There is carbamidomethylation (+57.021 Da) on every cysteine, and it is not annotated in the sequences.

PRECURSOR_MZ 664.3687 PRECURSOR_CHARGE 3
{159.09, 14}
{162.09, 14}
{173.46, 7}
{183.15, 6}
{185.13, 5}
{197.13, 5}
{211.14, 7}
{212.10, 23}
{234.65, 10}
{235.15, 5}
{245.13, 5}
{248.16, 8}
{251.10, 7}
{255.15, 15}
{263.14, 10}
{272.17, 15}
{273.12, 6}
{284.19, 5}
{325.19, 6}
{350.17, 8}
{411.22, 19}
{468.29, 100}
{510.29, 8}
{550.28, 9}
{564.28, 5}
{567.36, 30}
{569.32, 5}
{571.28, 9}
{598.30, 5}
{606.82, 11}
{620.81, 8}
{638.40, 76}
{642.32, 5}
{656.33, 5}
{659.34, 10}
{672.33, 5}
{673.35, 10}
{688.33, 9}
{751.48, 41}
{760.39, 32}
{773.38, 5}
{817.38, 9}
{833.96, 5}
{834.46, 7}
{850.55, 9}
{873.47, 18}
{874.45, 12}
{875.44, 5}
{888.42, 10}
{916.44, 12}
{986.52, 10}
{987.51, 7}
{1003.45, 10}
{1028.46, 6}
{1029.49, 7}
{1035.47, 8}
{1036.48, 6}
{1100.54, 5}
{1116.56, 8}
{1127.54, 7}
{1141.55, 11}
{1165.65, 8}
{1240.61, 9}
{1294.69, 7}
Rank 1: IPNPFKEGEEVIAVPVPR
Certainty: very high, 99%
Molecular formula: C92H147N23O26 | Theoretical neutral mass: 1990.0888 Da | Precursor error: -2.3 ppm | Bonds covered: 11 of 17 | Protein: Glutaconate CoA-transferase subunit A (gctA, D5RC25) | Location: 156-173 | Protein's organism: Fusobacterium nucleatum | Observed mass: 1990.084 Da | Stretches of unproven order: I1-P2, P4-F5, G8-E10, P15-V16, P17-R18
Fragment ions:
{159.09, 14} ?
{162.09, 14} ?
{173.46, 7} ?
{183.15, 6} a2
{185.13, 5} int IA
{197.13, 5} int VP
{211.14, 7} b2
{212.10, 23} int PN
{234.65, 10} y4++
{235.15, 5} ?
{245.13, 5} int PF
{248.16, 8} ?
{251.10, 7} ?
{255.15, 15} y2-NH3
{263.14, 10} ?
{272.17, 15} y2
{273.12, 6} ?
{284.19, 5} ?
{325.19, 6} b3
{350.17, 8} ?
{411.22, 19} ?
{468.29, 100} y4
{510.29, 8} ?
{550.28, 9} ?
{564.28, 5} ?
{567.36, 30} y5
{569.32, 5} b5
{571.28, 9} b10++
{598.30, 5} ?
{606.82, 11} ?
{620.81, 8} b11++
{638.40, 76} y6
{642.32, 5} ?
{656.33, 5} ?
{659.34, 10} ?
{672.33, 5} ?
{673.35, 10} ?
{688.33, 9} int PFKEGE
{751.48, 41} y7
{760.39, 32} ?
{773.38, 5} ?
{817.38, 9} ?
{833.96, 5} y15++
{834.46, 7} y15++ iso1
{850.55, 9} y8
{873.47, 18} ?
{874.45, 12} ?
{875.44, 5} ?
{888.42, 10} ?
{916.44, 12} ?
{986.52, 10} ?
{987.51, 7} ?
{1003.45, 10} ?
{1028.46, 6} ?
{1029.49, 7} ?
{1035.47, 8} ?
{1036.48, 6} ?
{1100.54, 5} ?
{1116.56, 8} ?
{1127.54, 7} ?
{1141.55, 11} b10
{1165.65, 8} y11
{1240.61, 9} b11
{1294.69, 7} y12

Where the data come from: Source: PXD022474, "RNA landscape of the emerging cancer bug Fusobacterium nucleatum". Taxon: Fusobacterium nucleatum subsp. nucleatum ATCC 23726. Sample details: strain: ATCC 23726. Cleavage enzyme: trypsin. The measurements used Orbitrap Fusion as the mass spectrometer and HCD for fragmentation.